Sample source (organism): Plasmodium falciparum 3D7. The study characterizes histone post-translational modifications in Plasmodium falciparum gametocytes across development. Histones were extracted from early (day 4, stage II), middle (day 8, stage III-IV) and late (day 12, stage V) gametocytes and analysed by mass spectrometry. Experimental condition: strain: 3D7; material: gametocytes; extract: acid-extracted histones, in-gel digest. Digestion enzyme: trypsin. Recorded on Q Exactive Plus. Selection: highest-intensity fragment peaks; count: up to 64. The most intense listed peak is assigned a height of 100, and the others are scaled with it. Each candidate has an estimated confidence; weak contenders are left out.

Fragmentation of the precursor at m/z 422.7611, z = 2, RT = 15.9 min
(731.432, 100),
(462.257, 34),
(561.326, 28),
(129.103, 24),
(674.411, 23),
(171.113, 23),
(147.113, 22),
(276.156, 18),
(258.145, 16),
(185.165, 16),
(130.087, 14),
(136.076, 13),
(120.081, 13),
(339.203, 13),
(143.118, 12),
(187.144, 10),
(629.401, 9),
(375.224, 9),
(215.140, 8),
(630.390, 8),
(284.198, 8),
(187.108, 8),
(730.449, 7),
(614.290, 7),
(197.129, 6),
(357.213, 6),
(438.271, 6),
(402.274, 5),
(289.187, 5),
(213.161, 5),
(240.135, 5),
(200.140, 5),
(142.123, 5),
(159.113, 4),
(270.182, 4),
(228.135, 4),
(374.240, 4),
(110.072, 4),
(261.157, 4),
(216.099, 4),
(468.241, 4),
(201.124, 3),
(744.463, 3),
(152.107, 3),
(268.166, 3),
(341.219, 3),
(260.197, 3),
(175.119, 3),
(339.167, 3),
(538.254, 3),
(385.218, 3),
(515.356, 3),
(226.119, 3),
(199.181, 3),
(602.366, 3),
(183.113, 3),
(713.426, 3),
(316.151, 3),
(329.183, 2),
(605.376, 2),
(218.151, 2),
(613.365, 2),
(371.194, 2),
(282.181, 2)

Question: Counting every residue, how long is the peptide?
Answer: It contains 8 residues.

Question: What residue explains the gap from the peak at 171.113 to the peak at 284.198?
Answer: Difference 113.085, in line with leucine or isoleucine (L/I) (residue mass 113.084).

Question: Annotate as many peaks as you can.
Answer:
mz,ion
147.11,y1 +K
276.16,y2 +E
375.22,y3 +V
462.26,y4 +S
561.33,y5 +V
674.41,y6 +L
731.43,y7 +G
171.11,b2 +IG
284.20,b3 +L
129.10,y1-H2O
130.09,y1-NH3
258.15,y2-H2O
357.21,y3-H2O
713.43,y7-H2O
143.12,a2
159.11,internal-VS-CO
185.17,internal-LV-CO
187.11,internal-VS
213.16,internal-LV
270.18,internal-GLV
316.15,internal-SVE

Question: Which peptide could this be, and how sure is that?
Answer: IGLVSVEK (0.99)

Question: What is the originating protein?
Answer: Uncharacterized protein (PF3D7_1416400, Q8ILT2), residues 196 to 203.

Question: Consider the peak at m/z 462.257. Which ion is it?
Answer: m/z 462.257 represents y4, namely the last 4 residues (SVEK), charge 1+.

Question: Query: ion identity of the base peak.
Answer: The m/z 731.432 peak is y7, meaning the last 7 residues (GLVSVEK), charge 1+.

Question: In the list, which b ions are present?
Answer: b2 and b3.